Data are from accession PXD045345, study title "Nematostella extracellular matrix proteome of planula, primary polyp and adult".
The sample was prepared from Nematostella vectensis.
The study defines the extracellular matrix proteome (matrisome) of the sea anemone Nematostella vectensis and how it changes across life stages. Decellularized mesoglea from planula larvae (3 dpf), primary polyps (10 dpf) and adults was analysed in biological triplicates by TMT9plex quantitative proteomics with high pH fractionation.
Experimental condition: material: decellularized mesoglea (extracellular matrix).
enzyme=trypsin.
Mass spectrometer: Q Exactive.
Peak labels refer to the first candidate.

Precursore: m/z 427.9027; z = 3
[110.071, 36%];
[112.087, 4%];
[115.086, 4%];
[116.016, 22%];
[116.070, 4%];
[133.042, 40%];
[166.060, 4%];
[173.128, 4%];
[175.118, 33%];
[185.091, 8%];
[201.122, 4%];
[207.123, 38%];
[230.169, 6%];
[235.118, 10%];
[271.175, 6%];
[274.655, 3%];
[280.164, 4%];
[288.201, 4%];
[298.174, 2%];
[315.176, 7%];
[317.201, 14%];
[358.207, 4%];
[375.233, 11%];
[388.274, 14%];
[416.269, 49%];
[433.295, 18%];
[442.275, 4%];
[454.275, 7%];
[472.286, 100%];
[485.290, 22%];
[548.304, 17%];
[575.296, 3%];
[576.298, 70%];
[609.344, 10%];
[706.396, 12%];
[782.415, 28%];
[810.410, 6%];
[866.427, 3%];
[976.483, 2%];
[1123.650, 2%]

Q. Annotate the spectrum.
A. 175.118 [y1 +R]; 288.201 [y2 +I]; 375.233 [y3 +S]; 472.286 [y4 +P]; 609.344 [y5 +H]; 706.396 [y6 +P]; 866.427 [y7 +C[Carbamidomethyl]]; 317.201 [b1 +[TMT6plex]-S]; 416.269 [b2 +V]; 576.298 [b3 +C[Carbamidomethyl]]; 810.410 [b5 +PH]; 271.175 [y2-NH3]; 358.207 [y3-NH3]; 454.275 [y4-H2O]; 976.483 [b7-H2O]; 388.274 [a2]; 548.304 [a3]; 782.415 [a5]; 173.128 [SI-CO internal]; 185.091 [PS internal]; 201.122 [SI internal]; 207.123 [PH-CO internal]; 235.118 [PH internal]; 280.164 [PSI-H2O internal]; 298.174 [PSI internal]; 110.071 [imm(H)]; 112.087 [imm(R-NH3)]; 133.042 [imm(C(cam))]; 230.169 [cleaved tag]

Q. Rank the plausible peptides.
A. [TMT6plex]-SVC[Carbamidomethyl]PHPSIR
ID confidence: 99%

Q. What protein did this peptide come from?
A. SUEL-type lectin domain-containing protein (NEMVEDRAFT_v1g87157, A7RMZ6), residues 32 to 40.